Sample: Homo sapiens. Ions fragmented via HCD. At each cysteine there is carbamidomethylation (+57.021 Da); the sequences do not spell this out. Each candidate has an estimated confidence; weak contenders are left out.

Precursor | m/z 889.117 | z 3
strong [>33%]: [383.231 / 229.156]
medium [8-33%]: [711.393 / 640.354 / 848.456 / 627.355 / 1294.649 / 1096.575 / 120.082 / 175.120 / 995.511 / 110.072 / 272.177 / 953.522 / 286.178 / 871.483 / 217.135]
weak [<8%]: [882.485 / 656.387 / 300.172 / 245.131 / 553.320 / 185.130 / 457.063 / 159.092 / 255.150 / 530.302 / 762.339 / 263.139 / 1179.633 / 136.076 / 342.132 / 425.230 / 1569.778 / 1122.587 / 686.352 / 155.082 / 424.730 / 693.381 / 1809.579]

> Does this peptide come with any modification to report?
No modifications to list.

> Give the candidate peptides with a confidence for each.
  WLLSRPEAPEDFQTFHASLQHR [firm, 99%]

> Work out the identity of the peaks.
175.12 (y1 +R), 553.32 (y4 +LQH), 640.35 (y5 +S), 711.39 (y6 +A), 848.46 (y7 +H), 424.73 (y7²⁺), 995.51 (y8 +F), 1096.58 (y9 +T), 686.35 (y11²⁺ +FQ), 300.17 (b2 +WL), 656.39 (b5 +LSR), 882.49 (b7 +PE), 953.52 (b8 +A), 1179.63 (b10 +PE), 1294.65 (b11 +D), 1569.78 (b13 +FQ), 693.38 (y6-H2O), 272.18 (a2), 342.13 (int PED), 110.07 (immonium H), 120.08 (immonium F), 159.09 (immonium W)

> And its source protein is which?
Archaemetzincin-1 (AMZ1, Q400G9), residues 66 to 87.

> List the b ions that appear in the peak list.
b2, b5, b7, b8, b10, b11 and b13.

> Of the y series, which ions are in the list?
y1, y4, y5, y6, y7, y8, y9 and y11.